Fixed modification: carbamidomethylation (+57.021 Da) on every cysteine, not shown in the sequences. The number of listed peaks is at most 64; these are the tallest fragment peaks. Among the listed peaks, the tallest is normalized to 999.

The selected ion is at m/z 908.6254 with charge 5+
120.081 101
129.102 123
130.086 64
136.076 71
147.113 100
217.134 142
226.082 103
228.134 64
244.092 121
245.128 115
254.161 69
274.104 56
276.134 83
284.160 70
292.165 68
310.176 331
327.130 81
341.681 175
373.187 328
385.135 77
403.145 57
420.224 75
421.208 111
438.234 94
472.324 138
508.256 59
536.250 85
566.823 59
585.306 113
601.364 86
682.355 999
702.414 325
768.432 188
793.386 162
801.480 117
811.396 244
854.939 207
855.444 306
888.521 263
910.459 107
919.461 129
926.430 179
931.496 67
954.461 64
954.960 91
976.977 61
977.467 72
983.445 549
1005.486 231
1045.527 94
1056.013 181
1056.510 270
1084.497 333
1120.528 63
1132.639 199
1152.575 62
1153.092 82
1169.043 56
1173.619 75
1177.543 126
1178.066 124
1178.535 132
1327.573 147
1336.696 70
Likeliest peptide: [Carbamyl]-GYFEDRRPSANCDPFSVTEALIRTCLLNETGDEPFQYK
Match confidence: high, 90%
Close rivals: n/a
Formula: C197H296N54O66S2 | Matched intensity: 55% | Backbone bonds with an ion: 10 of 37 | Precursor neutral mass: 4538.091 Da | Order not shown by the fragments: G1-L27, N28-E29
Annotated peaks:
120.081 101 immonium F
129.102 123 y1-H2O
130.086 64 y1-NH3
136.076 71 immonium Y
147.113 100 y1
217.134 142 int PF-CO
226.082 103 int NE-H2O
228.134 64 int LN
244.092 121 int NE
245.128 115 int PF
254.161 69 int RP
274.104 56 int TGD
276.134 83 int FQ
284.160 70 ?
292.165 68 y2-H2O
310.176 331 y2
327.130 81 ?
341.681 175 y5++
373.187 328 int PFQ
385.135 77 ?
403.145 57 int ETGD
420.224 75 y3-H2O
421.208 111 y3-NH3
438.234 94 y3
472.324 138 ?
508.256 59 ?
536.250 85 int PFQY
566.823 59 ?
585.306 113 y4
601.364 86 ?
682.355 999 y5
702.414 325 ?
768.432 188 ?
793.386 162 y6-H2O
801.480 117 ?
811.396 244 y6
854.939 207 ?
855.444 306 ?
888.521 263 ?
910.459 107 ?
919.461 129 ?
926.430 179 y7
931.496 67 ?
954.461 64 ?
954.960 91 ?
976.977 61 ?
977.467 72 ?
983.445 549 y8
1005.486 231 ?
1045.527 94 ?
1056.013 181 ?
1056.510 270 ?
1084.497 333 y9
1120.528 63 ?
1132.639 199 ?
1152.575 62 ?
1153.092 82 ?
1169.043 56 ?
1173.619 75 ?
1177.543 126 ?
1178.066 124 ?
1178.535 132 ?
1327.573 147 y11
1336.696 70 ?

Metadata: Material from Homo sapiens was analysed. Cleaved with trypsin. For these spectra the fragmentation method was HCD.